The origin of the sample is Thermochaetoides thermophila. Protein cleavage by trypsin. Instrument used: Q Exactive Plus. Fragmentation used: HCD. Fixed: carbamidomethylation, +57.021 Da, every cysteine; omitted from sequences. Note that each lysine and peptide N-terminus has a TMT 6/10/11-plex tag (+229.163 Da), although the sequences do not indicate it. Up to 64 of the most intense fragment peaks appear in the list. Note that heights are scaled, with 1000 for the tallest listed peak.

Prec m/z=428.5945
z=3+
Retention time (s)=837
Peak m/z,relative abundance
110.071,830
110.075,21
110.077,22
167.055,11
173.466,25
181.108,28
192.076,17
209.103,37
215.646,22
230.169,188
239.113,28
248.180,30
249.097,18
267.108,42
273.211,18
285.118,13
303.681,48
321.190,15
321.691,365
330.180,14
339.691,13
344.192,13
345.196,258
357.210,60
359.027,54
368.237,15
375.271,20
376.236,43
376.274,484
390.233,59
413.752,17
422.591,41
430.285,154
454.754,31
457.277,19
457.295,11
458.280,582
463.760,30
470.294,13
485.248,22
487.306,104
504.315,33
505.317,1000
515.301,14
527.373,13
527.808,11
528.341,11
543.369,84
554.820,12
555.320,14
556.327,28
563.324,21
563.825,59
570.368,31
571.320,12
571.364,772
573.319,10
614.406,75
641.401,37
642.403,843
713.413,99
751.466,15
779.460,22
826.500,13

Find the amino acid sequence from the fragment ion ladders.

At charge 3+, a precursor m/z of 428.5945 gives a neutral mass of 1282.762 Da.

The y ladder begins at 19.018 (water plus a proton) and is read from the C-terminus:
y1 376.274: +357.256 = K(+229.16)
y2 505.317: +129.043 = E
y4 713.413: +208.096 = maybe A + H; order not shown
y5 826.500: +113.087 = L/I
Interval from the last y ion to the full peptide (MH+): 457.27 = maybe D + L/I, or E + V, or M + P, after taking off the terminal +229.16; order not shown

Beginning at a proton (1.007), read the b ions from the N-terminus:
b1 345.196: +344.189 = D with the terminal +229.16
b2 458.280: +113.084 = L/I
b3 571.364: +113.084 = L/I
b4 642.403: +71.039 = A
b5 779.460: +137.057 = H
Last b ion to MH+ minus water: 486.30 = maybe E + K(+229.16); order not shown

Match = DILAHEK, mass (calc.) = 1282.765 Da. The ladders do not distinguish L from I.

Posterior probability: 0.99
Identified fragments:
110.07,imm H
181.11,internal AH-CO
209.10,internal AH
230.17,whole tag
239.11,internal HE-CO
249.10,internal HE-H2O
267.11,internal HE
321.69,y3 2+
345.20,b1
357.21,y4 2+
376.27,y1
390.23,b5 2+
413.75,y5 2+
422.59,precursor-H2O 3+
430.29,a2
454.75,b6 2+
458.28,b2
470.29,y6 2+
487.31,y2-H2O
505.32,y2
543.37,a3
571.36,b3
614.41,a4
642.40,b4
713.41,y4
751.47,a5
779.46,b5
826.50,y5